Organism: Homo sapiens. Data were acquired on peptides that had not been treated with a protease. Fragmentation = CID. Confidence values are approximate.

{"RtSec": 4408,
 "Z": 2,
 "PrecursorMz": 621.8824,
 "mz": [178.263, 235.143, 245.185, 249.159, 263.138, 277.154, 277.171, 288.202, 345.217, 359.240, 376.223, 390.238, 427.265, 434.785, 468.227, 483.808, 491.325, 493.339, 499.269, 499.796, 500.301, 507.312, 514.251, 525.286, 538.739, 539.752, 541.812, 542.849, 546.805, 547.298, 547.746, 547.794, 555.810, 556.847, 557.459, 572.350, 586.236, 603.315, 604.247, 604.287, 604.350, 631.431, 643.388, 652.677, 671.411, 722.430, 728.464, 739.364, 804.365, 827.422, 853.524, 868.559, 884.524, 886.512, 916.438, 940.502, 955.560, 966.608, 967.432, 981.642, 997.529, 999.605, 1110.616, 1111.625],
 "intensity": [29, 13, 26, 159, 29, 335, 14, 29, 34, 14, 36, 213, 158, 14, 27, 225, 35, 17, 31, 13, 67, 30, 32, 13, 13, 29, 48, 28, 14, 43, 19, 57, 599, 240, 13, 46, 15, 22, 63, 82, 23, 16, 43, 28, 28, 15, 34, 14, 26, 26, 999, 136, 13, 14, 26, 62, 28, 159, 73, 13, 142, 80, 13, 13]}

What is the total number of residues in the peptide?
11 residues long.

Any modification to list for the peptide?
No, none.

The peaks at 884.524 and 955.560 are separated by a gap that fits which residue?
Taking the difference yields 71.036, in agreement with alanine (A), residue mass 71.037.

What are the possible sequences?
IYLPIANVARI
P(correct): 99%
Not ruled out: none close

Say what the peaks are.
m/z 249.159: a2
m/z 277.154: b2
m/z 288.202: y2
m/z 359.240: y3
m/z 390.238: b3
m/z 427.265: y8++
m/z 483.808: y9++
m/z 572.350: y5
m/z 643.388: y6
m/z 671.411: b6
m/z 853.524: y8
m/z 884.524: b8
m/z 955.560: b9
m/z 966.608: y9
Looks chimeric with: DALDVANKIGII (2+, m/z 621.36): y2 245.185, b5 514.251, y7 728.464, b8 827.422, b9 940.502, b10 997.529, b11 1110.616